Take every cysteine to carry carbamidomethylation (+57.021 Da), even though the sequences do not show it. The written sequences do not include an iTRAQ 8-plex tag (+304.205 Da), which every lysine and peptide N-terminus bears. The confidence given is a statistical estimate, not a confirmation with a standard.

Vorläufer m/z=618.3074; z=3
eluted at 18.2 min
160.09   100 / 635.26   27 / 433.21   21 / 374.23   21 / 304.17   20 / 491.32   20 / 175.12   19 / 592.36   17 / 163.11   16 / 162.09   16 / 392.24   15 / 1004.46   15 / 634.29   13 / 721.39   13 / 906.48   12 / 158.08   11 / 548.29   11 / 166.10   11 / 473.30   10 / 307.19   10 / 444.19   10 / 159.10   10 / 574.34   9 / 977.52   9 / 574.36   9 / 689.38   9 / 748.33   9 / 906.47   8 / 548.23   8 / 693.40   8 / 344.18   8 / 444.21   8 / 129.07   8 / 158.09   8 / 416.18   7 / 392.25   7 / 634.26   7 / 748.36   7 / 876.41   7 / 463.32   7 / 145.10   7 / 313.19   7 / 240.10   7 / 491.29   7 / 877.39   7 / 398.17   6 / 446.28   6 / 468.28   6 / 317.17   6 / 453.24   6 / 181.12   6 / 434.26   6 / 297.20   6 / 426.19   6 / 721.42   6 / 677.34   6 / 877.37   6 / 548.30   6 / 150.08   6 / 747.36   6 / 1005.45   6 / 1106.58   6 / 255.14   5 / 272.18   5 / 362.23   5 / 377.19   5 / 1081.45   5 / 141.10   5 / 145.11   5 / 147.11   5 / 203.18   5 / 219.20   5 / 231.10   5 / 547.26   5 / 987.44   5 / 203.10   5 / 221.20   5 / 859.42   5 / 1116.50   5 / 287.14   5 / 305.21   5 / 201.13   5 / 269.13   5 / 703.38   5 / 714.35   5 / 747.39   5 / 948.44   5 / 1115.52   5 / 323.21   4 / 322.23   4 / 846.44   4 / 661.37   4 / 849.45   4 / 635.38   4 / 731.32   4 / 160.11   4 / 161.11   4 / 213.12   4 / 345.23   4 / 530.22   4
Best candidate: SVTEQGAELSNEER
Chance of being right: 99%
Mass error: -6.1 ppm
Bond coverage: 13 of 13
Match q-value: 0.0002
Observed mass: 1851.900 Da
Peak annotations: 433.21 (y3), 304.17 (y2), 491.32 (b2), 175.12 (y1), 592.36 (b3), 392.24 (b1), 1004.46 (y9), 634.29 (y5), 721.39 (b4), 906.48 (b6), 473.30 (b2-H2O), 977.52 (b7), 574.36 (b3-H2O), 693.40 (a4), 444.21 (int(ELSN)), 416.18 (y3-NH3), 876.41 (y7), 463.32 (a2), 747.36 (y6), 1106.58 (b8), 547.26 (y4), 987.44 (y9-NH3), 287.14 (y2-NH3), 849.45 (b5), 530.22 (y4-NH3)

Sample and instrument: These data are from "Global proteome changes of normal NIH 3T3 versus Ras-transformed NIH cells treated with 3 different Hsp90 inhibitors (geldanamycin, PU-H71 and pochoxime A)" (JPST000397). This one is from Mus musculus. Sample details: material: cultured fibroblast cells; time: 24 h treatment; medium: DMEM with 10% fetal bovine serum; mixed in run: normal NIH-3T3 and Ras-transformed NIH-3T3 cells treated with vehicle (DMSO), geldanamycin, PU-H71 or pochoxime A. enzyme=trypsin. The data come from TripleTOF 5600.